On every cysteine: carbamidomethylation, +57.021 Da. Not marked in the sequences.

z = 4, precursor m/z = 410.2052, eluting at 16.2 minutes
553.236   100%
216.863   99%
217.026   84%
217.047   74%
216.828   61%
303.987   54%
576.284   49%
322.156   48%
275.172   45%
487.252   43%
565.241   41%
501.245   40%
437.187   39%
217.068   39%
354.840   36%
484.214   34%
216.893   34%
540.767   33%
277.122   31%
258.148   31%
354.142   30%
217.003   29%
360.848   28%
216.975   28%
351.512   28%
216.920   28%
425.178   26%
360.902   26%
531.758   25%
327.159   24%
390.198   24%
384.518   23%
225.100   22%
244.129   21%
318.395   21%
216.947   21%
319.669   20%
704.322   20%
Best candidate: DRGLEHRDTAPDQK
Certainty: strong
Theoretical neutral mass: 1636.7917 Da
Cleavages seen: 5 of 13
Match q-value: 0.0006
Species: Bos taurus
Order taken from the database: D1-D8, Q13-K14
Peaks accounted for: 275.172 -> y_2+, 390.198 -> y_3+, 487.252 -> y_4+, 244.129 -> y_4++, 327.159 -> b_8+++, 540.767 -> b_9++, 360.848 -> b_9+++, 576.284 -> b_10++, 384.518 -> b_10+++, 258.148 -> y_2-NH3+, 531.758 -> b_9-H2O++
Probably co-isolated: SHEAQIQDM[Oxidation]R [z=3] - 225.100 -> b_2+, 322.156 -> y_2+, 354.142 -> b_3+, 425.178 -> b_4+, 553.236 -> b_5+, 565.241 -> y_4+

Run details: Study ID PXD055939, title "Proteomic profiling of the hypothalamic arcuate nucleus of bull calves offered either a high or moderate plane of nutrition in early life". The sample was prepared from Bos taurus. Sample conditions: material: hypothalamic arcuate nucleus. Protease: trypsin. Fragment spectra were generated by HCD and measured on Q Exactive HF.